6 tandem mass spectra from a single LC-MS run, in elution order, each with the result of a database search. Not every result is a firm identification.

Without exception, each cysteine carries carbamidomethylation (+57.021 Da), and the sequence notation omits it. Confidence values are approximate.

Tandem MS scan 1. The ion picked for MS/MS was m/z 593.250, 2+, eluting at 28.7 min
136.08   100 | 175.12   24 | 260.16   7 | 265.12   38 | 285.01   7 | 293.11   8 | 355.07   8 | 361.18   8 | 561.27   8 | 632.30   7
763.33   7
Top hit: YEEMAAEADR with an M+1 precursor 99%
Residues the ladder does not order: Y1-E2, A6-E7, A8-D9
Peak assignments:
ion	m/z
imm. Y	136.08
y1	175.12
a2	265.12
b2	293.11
y3	361.18
y5	561.27
y6	632.30
y7	763.33

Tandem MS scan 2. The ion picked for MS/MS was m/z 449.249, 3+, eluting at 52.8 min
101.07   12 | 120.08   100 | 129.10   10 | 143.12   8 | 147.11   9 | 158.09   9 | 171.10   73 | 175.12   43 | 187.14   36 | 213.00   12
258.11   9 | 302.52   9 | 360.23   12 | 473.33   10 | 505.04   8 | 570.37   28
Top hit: QELAEGFPLGKR with an M+1 precursor 90%
Residues the ladder does not order: Q1-E2, L3-F7, P8-L9, G10-K11
Peak assignments:
ion	m/z
a1	101.07
imm. F	120.08
y1-NH3	158.09
y1	175.12
b2	258.11
y3	360.23
y5	570.37

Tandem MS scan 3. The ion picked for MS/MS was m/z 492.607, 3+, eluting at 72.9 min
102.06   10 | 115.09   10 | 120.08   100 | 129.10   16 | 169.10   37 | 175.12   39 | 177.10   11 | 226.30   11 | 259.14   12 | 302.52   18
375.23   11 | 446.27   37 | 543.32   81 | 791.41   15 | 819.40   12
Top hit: GRDLFTELPAVTR with an M+1 precursor 90%
Residues the ladder does not order: G1-E7, V11-T12
Peak assignments:
ion	m/z
imm. E	102.06
imm. F	120.08
PA internal	169.10
y1	175.12
y2-NH3	259.14
y3	375.23
y4	446.27
y5	543.32
a7	791.41
b7	819.40

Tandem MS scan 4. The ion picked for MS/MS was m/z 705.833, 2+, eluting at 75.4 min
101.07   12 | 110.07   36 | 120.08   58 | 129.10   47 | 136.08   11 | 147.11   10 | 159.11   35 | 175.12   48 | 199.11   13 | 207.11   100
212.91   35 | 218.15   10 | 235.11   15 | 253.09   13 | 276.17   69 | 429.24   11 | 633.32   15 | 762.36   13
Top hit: SFGDQLEELDTR with an M+1 precursor 90%
Residues the ladder does not order: S1-F2, G3-L6, E8-D10
Peak assignments:
ion	m/z
imm. Q	101.07
imm. F	120.08
y1	175.12
a2	207.11
b2	235.11
y2	276.17
y5	633.32
y6	762.36

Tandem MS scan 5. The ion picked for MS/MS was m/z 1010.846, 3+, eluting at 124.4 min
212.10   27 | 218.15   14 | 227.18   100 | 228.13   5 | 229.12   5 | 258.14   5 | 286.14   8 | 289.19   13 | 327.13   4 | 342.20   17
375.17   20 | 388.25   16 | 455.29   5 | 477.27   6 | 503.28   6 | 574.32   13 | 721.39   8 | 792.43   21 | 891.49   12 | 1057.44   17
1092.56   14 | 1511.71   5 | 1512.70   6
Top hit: ILLDPNYVNAGFGDVQSINSVAFADVAAK + a sodium ion in place of a proton (+21.982 Da) (site open) 40%
Peak assignments:
ion	m/z
PN internal	212.10
y2	218.15
b2	227.18
VQ internal	228.13
SVA internal	258.14
ADV internal	286.14
y3	289.19
PNY internal	375.17
y4	388.25
b4	477.27
y5	503.28
b5	574.32
y7	721.39
y8	792.43
y9	891.49
y11	1092.56
b14	1511.71

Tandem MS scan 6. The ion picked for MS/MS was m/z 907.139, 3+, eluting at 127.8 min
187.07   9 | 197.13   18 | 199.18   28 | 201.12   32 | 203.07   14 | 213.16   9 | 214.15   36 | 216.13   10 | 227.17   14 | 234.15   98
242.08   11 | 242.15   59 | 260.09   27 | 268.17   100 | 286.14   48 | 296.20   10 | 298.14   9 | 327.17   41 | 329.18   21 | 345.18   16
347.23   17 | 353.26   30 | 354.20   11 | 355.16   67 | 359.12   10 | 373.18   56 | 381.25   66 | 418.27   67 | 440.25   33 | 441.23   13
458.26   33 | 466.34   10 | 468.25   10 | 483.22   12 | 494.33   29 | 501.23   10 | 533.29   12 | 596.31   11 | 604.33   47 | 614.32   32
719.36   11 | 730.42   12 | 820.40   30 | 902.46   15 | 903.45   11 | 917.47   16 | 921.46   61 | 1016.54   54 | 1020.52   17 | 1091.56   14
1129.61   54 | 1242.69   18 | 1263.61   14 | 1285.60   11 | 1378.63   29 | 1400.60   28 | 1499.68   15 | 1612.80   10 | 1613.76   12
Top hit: no reliable match

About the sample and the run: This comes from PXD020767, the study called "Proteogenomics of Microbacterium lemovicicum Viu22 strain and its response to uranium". The analysed material came from Microbacterium sp. LEw-1055. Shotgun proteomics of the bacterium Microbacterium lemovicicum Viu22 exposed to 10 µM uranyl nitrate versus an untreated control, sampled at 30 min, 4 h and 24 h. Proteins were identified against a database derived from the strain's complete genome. The protease here was trypsin. Which instrument? Q Exactive HF.